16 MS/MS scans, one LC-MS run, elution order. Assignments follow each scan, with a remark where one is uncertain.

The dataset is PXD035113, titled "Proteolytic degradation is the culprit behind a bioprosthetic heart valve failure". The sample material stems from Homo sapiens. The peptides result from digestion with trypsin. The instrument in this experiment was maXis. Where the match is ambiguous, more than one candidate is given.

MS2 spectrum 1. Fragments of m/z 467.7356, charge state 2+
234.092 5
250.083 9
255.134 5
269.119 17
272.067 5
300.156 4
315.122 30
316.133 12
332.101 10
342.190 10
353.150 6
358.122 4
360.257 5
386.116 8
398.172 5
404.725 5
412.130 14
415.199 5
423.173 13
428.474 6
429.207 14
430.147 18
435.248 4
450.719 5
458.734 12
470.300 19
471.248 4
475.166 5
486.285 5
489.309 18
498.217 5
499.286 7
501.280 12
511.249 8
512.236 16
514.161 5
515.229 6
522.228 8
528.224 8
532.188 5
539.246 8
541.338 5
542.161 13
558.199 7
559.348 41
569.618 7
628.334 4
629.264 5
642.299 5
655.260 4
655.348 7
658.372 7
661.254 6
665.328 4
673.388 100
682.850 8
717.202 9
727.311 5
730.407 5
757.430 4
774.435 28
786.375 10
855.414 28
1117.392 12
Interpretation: C[+57.0215]TNAELVK (confidence 65%); something unlisted (confidence 35%)
Matched peaks:
- y5, 559.35
- y6 +N, 673.39
- y7 +T, 774.44
- y4-H2O, 470.30
- y5-H2O, 541.34
- b3-H2O, 358.12
- b4-NH3, 430.15
- b5-H2O, 558.20
- a2, 234.09
- precursor-H2O^2, 458.73

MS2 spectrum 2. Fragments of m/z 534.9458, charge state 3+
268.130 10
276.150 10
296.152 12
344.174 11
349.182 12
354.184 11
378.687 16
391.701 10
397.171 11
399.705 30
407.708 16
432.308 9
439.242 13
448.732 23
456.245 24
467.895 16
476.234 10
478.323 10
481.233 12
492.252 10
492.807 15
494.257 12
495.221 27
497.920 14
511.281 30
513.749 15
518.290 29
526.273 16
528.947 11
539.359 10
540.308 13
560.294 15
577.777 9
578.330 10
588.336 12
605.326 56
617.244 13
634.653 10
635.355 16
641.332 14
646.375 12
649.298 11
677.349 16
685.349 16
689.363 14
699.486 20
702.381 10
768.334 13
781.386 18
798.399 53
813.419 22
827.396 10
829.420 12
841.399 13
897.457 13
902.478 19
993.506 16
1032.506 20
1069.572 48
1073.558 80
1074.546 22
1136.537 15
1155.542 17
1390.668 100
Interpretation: LVHVEEPH[+57.0215]TETVR (confidence 40%); something unlisted (confidence 60%)
Matched peaks:
- y5, 605.33
- y7^2 +PH[+57.0215], 448.73
- y9^2 +EE, 577.78
- y11 +HV, 1390.67
- b5, 578.33
- y6-H2O, 781.39
- y9-H2O, 1136.54
- b6-H2O, 689.36
- precursor-H2O^3, 528.95
- internal HVEE, 495.22

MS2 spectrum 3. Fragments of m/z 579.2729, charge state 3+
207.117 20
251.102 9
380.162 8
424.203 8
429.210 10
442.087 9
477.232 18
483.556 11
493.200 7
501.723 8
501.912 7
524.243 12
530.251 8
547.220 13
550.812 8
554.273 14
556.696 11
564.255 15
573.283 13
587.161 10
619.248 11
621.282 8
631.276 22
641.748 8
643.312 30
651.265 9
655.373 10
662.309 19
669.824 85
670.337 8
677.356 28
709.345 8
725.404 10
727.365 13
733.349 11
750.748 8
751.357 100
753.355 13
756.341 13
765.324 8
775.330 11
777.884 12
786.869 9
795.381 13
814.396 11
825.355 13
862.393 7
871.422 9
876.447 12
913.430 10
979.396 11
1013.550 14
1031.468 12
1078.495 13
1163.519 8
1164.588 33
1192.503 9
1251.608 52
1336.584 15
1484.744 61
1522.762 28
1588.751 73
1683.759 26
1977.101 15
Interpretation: FSYSSGHVH[+57.0215]LSSENK (confidence 45%); FSYSSGH[+57.0215]VHLSSENK (confidence 25%); something unlisted (confidence 30%)
Matched peaks, taking the likeliest candidate:
- y4, 477.23
- y5 +S, 564.26
- y6 +L, 677.36
- y7 +H[+57.0215], 871.42
- y9^2 +HV, 554.27
- y10 +G, 1164.59
- y11 +S, 1251.61
- y12^2 +S, 669.82
- y13^2 +Y, 751.36
- y14 +S, 1588.75
- y14^3, 530.25
- b3-H2O, 380.16
- b11-H2O^2, 621.28

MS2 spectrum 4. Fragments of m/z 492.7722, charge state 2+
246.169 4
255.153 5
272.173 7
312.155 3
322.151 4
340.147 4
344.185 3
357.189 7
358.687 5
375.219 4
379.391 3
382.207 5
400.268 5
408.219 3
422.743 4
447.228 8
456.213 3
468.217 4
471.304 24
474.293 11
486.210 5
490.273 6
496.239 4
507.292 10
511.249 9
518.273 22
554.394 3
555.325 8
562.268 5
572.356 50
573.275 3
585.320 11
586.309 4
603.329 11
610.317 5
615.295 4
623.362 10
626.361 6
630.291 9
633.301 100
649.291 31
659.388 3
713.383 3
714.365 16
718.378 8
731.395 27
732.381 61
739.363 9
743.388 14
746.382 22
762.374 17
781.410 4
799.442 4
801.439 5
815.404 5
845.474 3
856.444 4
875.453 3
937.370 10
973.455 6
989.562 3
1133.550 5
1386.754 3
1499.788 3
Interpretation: T[-18.0106]GLQEVEVK (confidence 90%)
Matched peaks:
- y3 +EVK, 375.22
- y4 +V, 474.29
- y5 +E, 603.33
- y6 +Q, 731.40
- y7^2 +L, 422.74
- b4, 382.21
- b5 +E, 511.25
- b6 +V, 610.32
- b7 +E, 739.36
- y5-H2O, 585.32
- y5-NH3, 586.31
- y6-H2O, 713.38
- y6-NH3, 714.37
- y6-H2O^2, 357.19

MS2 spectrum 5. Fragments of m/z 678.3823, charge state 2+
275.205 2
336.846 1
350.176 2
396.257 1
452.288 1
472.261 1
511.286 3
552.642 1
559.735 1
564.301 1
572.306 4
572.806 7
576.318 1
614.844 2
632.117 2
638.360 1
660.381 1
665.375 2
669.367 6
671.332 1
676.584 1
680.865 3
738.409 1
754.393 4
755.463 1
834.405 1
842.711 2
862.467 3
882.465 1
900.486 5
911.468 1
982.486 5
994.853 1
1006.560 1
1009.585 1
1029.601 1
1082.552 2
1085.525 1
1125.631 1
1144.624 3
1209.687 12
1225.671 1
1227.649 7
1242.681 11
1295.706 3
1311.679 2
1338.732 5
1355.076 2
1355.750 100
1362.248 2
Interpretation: LVDKFLEDVKK, carrying a sodium ion in place of a proton (+21.982 Da) at an undetermined site (confidence 90%)
Matched peaks:
- y2 +KK, 275.21
- y4 +D[+21.9819]V, 511.29
- y7 +FLE, 900.49
- y9^2 +DK, 572.31
- y10 +V, 1242.68
- b8, 982.49
- y7-H2O, 882.47
- precursor-H2O^2, 669.37
- precursor, 1355.75

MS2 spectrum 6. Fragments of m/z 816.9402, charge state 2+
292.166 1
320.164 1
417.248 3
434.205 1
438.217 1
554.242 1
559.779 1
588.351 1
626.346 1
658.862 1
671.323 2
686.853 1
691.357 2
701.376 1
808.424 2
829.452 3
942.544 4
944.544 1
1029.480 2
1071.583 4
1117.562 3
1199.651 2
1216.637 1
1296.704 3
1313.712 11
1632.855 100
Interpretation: [+57.0215]-YVNKEIQNAVNGVK (confidence 70%); something unlisted (confidence 30%)
Matched peaks:
- y4, 417.25
- y8, 829.45
- y9 +I, 942.54
- y10 +E, 1071.58
- y11 +K, 1199.65
- y12 +N, 1313.71
- b2 +[+57.0215]-YV, 320.16
- b3 +N, 434.21
- b9, 1117.56
- b10 +V, 1216.64
- y12-NH3, 1296.70
- b8-NH3, 1029.48
- a2, 292.17
- precursor-NH3^2, 808.42

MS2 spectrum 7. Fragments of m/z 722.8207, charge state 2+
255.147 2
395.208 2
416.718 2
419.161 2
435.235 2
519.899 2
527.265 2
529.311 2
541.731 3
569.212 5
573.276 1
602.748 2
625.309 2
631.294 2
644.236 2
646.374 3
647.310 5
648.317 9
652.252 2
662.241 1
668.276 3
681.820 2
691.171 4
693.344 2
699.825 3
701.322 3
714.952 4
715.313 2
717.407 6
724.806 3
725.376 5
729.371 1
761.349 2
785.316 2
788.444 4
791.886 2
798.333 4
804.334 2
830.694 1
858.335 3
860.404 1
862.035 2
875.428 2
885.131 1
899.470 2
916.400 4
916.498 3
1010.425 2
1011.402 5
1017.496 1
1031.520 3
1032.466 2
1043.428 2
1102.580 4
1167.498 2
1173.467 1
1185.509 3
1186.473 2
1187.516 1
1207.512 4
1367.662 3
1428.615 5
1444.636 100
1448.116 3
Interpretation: FEDGVLDPDYPR with a sodium ion in place of a proton (+21.982 Da); the site is not settled (confidence 35%); something unlisted (confidence 65%)
Matched peaks:
- y3 +YPR, 435.24
- y5 +PD, 647.31
- y7 +LD, 875.43
- y9 +GV, 1031.52
- b7, 798.33
- b9 +PD, 1010.43
- b10 +Y, 1173.47
- y2-NH3, 255.15
- precursor, 1444.64

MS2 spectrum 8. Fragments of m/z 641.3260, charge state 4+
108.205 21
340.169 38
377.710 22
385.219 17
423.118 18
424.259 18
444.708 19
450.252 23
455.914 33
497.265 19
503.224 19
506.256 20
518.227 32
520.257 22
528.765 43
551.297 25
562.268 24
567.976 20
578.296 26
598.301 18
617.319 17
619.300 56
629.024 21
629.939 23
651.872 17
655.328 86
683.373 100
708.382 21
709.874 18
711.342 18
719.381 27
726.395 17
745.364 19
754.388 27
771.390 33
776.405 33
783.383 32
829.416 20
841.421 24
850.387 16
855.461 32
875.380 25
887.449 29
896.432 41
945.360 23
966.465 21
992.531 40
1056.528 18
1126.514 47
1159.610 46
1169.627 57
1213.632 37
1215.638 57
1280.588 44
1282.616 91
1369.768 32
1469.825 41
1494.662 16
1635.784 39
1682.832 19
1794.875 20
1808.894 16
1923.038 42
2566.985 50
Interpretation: QKPD[-18.0106]GVFQEDAPVIHQEM[+15.9949]IGGLR (confidence 20%); QKPDGVFQE[-18.0106]DAPVIHQEM[+15.9949]IGGLR (confidence 15%); something unlisted (confidence 65%)
Matched peaks, taking the likeliest candidate:
- y9, 1056.53
- y9^2, 528.77
- y10 +I, 1169.63
- y12^2 +PV, 683.37
- y12^3, 455.91
- y14^2 +DA, 776.41
- y16 +QE, 1808.89
- b7, 754.39
- b9^2 +QE, 506.26
- b10 +D, 1126.51
- y4-NH3, 385.22
- y9-CH4SO, 992.53
- y9-NH3^2, 520.26
- y13-H2O^2, 709.87
- y16-NH3^2, 896.43
- b14-NH3^2, 745.36
- a7, 726.40
- internal QEM[+15.9949]I, 518.23

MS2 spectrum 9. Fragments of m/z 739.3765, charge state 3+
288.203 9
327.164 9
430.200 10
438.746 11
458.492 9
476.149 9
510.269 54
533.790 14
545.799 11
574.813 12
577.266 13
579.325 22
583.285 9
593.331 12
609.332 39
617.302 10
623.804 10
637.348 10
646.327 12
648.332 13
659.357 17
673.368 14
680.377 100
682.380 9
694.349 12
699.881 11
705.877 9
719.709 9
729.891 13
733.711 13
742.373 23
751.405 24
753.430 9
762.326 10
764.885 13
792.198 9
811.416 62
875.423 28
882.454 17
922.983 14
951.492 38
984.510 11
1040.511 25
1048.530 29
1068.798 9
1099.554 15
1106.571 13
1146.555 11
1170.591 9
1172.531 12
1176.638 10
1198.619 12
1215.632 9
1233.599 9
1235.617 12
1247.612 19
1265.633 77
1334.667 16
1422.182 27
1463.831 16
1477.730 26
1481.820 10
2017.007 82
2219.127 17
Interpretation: [+57.0215]-AEATTLHVAPQGTAMAVSTFR (confidence 60%); AE[+57.0215]ATTLHVAPQGTAMAVSTFR (confidence 5%); AEATTLH[+57.0215]VAPQGTAMAVSTFR (confidence 5%); something unlisted (confidence 30%)
Matched peaks, taking the likeliest candidate:
- y4, 510.27
- y5 +V, 609.33
- y6 +A, 680.38
- y7 +M, 811.42
- y8 +A, 882.45
- y10 +GT, 1040.51
- y12 +PQ, 1265.63
- b4, 430.20
- b9, 951.49
- b10 +P, 1048.53
- b12 +QG, 1233.60
- b13 +T, 1334.67
- y12-H2O, 1247.61
- b12-H2O, 1215.63
- b14-H2O^2, 694.35
- precursor-NH3^3, 733.71

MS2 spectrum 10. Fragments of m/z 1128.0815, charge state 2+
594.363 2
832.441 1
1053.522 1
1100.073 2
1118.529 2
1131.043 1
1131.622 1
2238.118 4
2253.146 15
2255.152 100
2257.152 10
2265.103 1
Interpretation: VPVAVQGED[+57.0215]TVQSLTQGDGVAK (confidence 15%); VPVAVQGE[+57.0215]DTVQSLTQGDGVAK (confidence 15%); something unlisted (confidence 70%)
Matched peaks, taking the likeliest candidate:
- b6, 594.36
- b10, 1053.52
- precursor, 2255.15

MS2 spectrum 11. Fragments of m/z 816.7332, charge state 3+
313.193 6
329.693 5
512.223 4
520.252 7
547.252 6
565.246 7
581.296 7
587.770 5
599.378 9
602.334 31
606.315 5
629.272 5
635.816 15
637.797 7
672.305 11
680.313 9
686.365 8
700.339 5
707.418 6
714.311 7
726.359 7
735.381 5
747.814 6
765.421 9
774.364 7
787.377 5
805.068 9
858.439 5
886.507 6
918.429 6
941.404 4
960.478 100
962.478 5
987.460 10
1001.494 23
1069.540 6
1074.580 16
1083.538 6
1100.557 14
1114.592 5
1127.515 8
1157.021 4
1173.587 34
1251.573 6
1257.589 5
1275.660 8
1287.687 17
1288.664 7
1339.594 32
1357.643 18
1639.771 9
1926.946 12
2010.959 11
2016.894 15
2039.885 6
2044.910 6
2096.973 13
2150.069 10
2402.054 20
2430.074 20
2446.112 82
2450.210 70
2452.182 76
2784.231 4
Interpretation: [+57.0215]-KIQC[+57.0215]VDGEWTTLPTC[+57.0215]VEQVK (confidence 20%); K[+57.0215]IQC[+57.0215]VDGEWTTLPTC[+57.0215]VEQVK (confidence 15%); something unlisted (confidence 65%)
Matched peaks, taking the likeliest candidate:
- y8, 960.48
- y11 +TTL, 1275.66
- b5, 686.37
- b8 +DGE, 987.46
- b10^2 +WT, 637.80
- y13-NH3^2, 787.38
- b10-NH3^2, 629.27
- b11-H2O, 1357.64

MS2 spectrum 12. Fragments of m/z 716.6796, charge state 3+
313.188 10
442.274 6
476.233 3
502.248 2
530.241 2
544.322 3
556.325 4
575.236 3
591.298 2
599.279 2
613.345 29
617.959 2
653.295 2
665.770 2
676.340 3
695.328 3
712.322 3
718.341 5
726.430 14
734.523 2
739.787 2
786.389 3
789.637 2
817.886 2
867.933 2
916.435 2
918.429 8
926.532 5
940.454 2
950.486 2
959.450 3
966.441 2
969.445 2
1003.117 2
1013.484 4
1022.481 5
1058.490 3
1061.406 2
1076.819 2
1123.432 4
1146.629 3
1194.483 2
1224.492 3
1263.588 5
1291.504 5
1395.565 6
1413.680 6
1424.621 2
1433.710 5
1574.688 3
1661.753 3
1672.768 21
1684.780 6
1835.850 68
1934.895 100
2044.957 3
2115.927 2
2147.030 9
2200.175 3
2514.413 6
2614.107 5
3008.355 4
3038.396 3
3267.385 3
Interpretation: NVVYTC[+57.0215]NEGYSLIGNPVAR plus a sodium ion in place of a proton (+21.982 Da), site not determined (confidence 90%)
Matched peaks:
- y4, 442.27
- y5 +N, 556.33
- y6 +G, 613.35
- y7 +I, 726.43
- y9 +SL, 926.53
- y11 +GY, 1146.63
- y15, 1672.77
- y16 +Y, 1835.85
- y16^2, 918.43
- y17 +V, 1934.90
- b3 +NVV, 313.19
- y17-NH3^2, 959.45
- b11-H2O, 1291.50
- b14-H2O, 1574.69

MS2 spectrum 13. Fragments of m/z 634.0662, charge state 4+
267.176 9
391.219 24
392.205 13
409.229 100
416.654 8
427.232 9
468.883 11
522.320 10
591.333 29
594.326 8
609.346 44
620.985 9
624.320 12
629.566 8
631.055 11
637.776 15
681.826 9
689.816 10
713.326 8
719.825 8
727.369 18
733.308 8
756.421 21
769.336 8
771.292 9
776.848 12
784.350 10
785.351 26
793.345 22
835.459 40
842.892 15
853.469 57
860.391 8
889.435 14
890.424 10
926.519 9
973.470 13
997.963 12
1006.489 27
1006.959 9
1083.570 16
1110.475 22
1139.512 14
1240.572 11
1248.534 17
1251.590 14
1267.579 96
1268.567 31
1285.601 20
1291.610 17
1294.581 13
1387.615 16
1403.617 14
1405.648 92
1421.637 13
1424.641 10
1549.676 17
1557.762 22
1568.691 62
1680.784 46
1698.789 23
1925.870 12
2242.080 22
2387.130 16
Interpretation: FFT[-18.0106]REPQDTYHYLPFSLPHR (confidence 10%); FFTREPQDT[-18.0106]YHYLPFSLPHR (confidence 10%); FFTREPQD[-18.0106]TYHYLPFSLPHR (confidence 5%); FFTRE[-18.0106]PQDTYHYLPFSLPHR (confidence 5%); something unlisted (confidence 70%)
Matched peaks, taking the likeliest candidate:
- y3 +PHR, 409.23
- y4 +L, 522.32
- y5 +S, 609.35
- y6 +F, 756.42
- y7 +P, 853.47
- y7^2, 427.23
- y15^3, 624.32
- b10, 1267.58
- b11^3 +H, 468.88
- b12^2 +Y, 784.35
- b13 +L, 1680.78
- b14^2 +P, 889.44
- b16^2 +FS, 1006.49
- y3-H2O, 391.22
- y3-NH3, 392.21
- y5-H2O, 591.33
- y7-H2O, 835.46
- b11-NH3, 1387.62
- b12-H2O, 1549.68
- b16-NH3^2, 997.96
- precursor-H2O^4, 629.57

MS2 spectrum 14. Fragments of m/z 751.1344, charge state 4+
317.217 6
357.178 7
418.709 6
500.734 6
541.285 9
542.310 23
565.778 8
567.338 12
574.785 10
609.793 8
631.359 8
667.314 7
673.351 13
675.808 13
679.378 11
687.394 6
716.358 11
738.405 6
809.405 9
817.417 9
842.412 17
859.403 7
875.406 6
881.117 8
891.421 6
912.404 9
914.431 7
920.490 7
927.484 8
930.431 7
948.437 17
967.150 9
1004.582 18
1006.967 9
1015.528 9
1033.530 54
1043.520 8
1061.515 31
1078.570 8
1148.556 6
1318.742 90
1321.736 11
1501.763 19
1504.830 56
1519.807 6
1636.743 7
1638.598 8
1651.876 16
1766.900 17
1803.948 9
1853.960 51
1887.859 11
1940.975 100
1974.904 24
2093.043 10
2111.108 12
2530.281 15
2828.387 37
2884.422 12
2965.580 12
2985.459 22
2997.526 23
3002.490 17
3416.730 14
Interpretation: KHYLMW[+31.9898]GLSSDFWGEKPNLSYIIGK (confidence 90%)
Matched peaks:
- y3 +IGK, 317.22
- y9, 1004.58
- y11^2 +EK, 631.36
- y12 +G, 1318.74
- y13 +W, 1504.83
- y14 +F, 1651.88
- y15 +D, 1766.90
- y16 +S, 1853.96
- y16^2, 927.48
- y17 +S, 1940.98
- y19 +GL, 2111.11
- b4, 542.31
- b5 +M, 673.35
- b6 +W[+31.9898], 891.42
- b7 +G, 948.44
- b8 +L, 1061.52
- b9 +S, 1148.56
- b9^2, 574.79
- b11^2 +SD, 675.81
- y19-H2O, 2093.04
- b7-H2O, 930.43
- b8-H2O, 1043.52
- b9-H2O^2, 565.78
- b10-NH3^2, 609.79
- a8, 1033.53

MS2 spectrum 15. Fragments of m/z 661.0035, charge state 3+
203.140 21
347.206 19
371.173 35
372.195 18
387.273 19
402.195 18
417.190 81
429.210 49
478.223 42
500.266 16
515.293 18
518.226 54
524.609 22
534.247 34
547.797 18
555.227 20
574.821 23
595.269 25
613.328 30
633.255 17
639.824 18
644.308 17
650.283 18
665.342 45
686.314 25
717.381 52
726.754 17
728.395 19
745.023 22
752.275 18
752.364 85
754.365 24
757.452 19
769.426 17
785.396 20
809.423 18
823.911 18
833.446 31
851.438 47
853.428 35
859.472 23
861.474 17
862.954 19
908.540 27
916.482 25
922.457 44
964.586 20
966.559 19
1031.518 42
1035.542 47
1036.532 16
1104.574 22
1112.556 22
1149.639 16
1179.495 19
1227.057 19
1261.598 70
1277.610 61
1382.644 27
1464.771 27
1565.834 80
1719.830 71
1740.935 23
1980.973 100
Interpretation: DSITTWEILAVSMSDK[+57.0215]K (confidence 35%); DSITTWEILAVSMSD[+57.0215]KK (confidence 25%); DSITTWEILAVSM[+57.0215]SDKK (confidence 15%); something unlisted (confidence 25%)
Matched peaks, taking the likeliest candidate:
- y5, 665.34
- y6 +S, 752.36
- y7 +V, 851.44
- y8 +A, 922.46
- y9 +L, 1035.54
- y10^2 +I, 574.82
- y14^2, 833.45
- b4, 417.19
- b6-H2O, 686.31
- b10-H2O, 1112.56
- internal TTWE, 518.23

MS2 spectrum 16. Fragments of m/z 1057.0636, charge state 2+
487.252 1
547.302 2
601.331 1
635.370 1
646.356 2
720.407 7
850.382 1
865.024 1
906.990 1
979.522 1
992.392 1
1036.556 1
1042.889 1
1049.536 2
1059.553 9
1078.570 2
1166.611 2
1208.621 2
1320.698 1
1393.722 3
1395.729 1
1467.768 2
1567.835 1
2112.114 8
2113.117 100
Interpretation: [+57.0215]-VFKDVFLEMNIPYSVVR (confidence 15%); VFK[+57.0215]DVFLEMNIPYSVVR (confidence 10%); VFKD[+57.0215]VFLEMNIPYSVVR (confidence 5%); something unlisted (confidence 70%)
Matched peaks, taking the likeliest candidate:
- y6, 720.41
- y9 +MNI, 1078.57
- y11 +LE, 1320.70
- y12 +F, 1467.77
- b5, 646.36
- b11, 1393.72
- precursor, 2113.12